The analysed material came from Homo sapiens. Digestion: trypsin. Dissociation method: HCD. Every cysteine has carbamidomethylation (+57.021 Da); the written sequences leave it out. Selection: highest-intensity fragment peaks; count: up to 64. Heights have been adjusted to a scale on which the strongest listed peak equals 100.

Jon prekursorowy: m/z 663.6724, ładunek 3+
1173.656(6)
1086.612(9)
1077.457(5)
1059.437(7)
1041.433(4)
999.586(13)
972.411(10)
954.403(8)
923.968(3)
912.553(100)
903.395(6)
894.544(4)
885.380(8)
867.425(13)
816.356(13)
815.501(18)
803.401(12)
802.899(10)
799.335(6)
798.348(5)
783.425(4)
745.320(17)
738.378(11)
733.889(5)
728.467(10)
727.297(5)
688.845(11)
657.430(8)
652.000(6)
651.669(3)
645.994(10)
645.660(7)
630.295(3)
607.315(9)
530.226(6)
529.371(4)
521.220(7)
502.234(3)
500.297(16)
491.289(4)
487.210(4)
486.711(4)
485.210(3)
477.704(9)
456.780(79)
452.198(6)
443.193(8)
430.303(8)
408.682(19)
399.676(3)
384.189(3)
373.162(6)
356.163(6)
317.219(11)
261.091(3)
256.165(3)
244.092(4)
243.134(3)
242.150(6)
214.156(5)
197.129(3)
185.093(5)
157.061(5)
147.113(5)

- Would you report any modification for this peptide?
  Negative.

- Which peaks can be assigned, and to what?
  y1 = 147.113; y3 = 317.219; y4 = 430.303; y5 = 529.371; y6 = 657.430; y7 = 728.467; y8 = 815.501; y9 = 912.553; y9 2+ = 456.780; y10 = 999.586; y10 2+ = 500.297; y11 = 1086.612; y12 = 1173.656; b2 = 242.150; b4 = 502.234; b5 = 630.295; b6 = 745.320; b7 = 816.356; b8 = 903.395; b10 = 1077.457; y9-H2O = 894.544; y10-H2O 2+ = 491.289; b3-NH3 = 356.163; b4-NH3 = 485.210; b7-H2O = 798.348; b7-NH3 = 799.335; b8-H2O = 885.380; b9-H2O = 972.411; b10-H2O = 1059.437; a2 = 214.156; int SP = 185.093; int QD = 244.092; int ME = 261.091; int PSAQ = 384.189

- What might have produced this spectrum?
  * QLMEQDASSSPSAQVIGLK, probability 0.99

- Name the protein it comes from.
  Oxysterol-binding protein-related protein 3 (OSBPL3, Q9H4L5), residues 363 to 381.

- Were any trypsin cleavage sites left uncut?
  Missed sites: 0.

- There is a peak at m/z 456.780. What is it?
  For m/z 456.780, the assignment is y9 2+: the last 9 residues (PSAQVIGLK), charge 2+.